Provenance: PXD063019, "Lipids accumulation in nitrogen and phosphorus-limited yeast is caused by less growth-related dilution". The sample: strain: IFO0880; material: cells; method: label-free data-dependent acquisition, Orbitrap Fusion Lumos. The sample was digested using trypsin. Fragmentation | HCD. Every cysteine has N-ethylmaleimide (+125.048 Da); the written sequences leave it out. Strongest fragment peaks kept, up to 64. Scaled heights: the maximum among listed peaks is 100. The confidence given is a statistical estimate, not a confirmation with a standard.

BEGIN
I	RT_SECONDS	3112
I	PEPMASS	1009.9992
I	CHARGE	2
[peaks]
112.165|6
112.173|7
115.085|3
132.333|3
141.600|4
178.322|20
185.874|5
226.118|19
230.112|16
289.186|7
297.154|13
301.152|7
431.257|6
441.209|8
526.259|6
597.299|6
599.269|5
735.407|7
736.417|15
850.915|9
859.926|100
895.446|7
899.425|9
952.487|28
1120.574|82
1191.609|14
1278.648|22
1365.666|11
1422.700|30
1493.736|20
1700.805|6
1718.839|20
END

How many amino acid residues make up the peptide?
Number of residues: 22.

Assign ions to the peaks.
| m/z | ion |
|---|---|
| 289.186 | y3+ |
| 431.257 | y5+ |
| 952.487 | y9+ |
| 1120.574 | y11+ |
| 1191.609 | y12+ |
| 1278.648 | y13+ |
| 1365.666 | y14+ |
| 1422.700 | y15+ |
| 1493.736 | y16+ |
| 1718.839 | y18+ |
| 859.926 | y18++ |
| 895.446 | y19++ |
| 230.112 | b3+ |
| 301.152 | b4+ |
| 526.259 | b6+ |
| 597.299 | b7+ |
| 899.425 | b11+ |
| 1700.805 | y18-H2O+ |
| 850.915 | y18-H2O++ |
| 226.118 | internal PQ |
| 297.154 | internal APQ |
| 441.209 | internal PQAGS |

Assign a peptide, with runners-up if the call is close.
SAAAPQAGSSAPAPFNYAAAAK (0.99)

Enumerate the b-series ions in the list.
b3, b4, b6, b7 and b11.

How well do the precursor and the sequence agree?
The m/z should be 1010.0002 in theory, so the error is -0.9 ppm.